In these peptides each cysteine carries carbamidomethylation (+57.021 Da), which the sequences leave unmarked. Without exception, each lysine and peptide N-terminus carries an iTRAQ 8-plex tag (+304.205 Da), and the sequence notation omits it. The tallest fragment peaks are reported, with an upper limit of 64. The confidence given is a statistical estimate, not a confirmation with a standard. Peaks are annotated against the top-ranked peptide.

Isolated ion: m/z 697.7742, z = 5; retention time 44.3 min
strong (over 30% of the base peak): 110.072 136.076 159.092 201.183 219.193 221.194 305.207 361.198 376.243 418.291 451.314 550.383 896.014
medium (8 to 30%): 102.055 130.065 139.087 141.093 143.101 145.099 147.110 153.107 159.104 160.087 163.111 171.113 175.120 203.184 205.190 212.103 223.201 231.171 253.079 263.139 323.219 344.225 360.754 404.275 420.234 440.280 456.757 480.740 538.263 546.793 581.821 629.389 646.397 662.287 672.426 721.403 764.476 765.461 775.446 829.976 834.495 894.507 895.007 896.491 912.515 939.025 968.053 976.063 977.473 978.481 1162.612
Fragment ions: y(1) 451.314 | y(2) 550.383 | y(4) 764.476 | y(6)(2+) 672.426 | y(8)(2+) 765.461 | y(9)(2+) 829.976 | y(10)(2+) 894.507 | b(1) 418.291 | b(4) 629.389 | internal PGG 212.103 | immonium E 102.055 | immonium W 159.092 | y(10)(2+)+i 895.007
Peptide matches:
  LPGGPTQWGQNEQEEADKFDVVK - high
Formula: C134[13C]21H242N39[15N]3O48; Precursor error: -1.6 ppm; Explained intensity: 29%; Backbone bonds with an ion: 9 of 22; Protein match: Uncharacterized protein (C7M84_022289, A0A3R7MS62); Observed mass: 3483.835 Da; Termini: one end was not made by the enzyme; Residues the ladder does not order: P2-G4, P5-Q13, A16-D17, K18-F19, D20-V21

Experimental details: The sample was prepared from Penaeus vannamei. Experimental condition: material: hepatopancreas; treatment: white spot syndrome virus infection; time: 12 h post infection. Digest: trypsin. Tandem mass spectra were obtained on Q Exactive HF.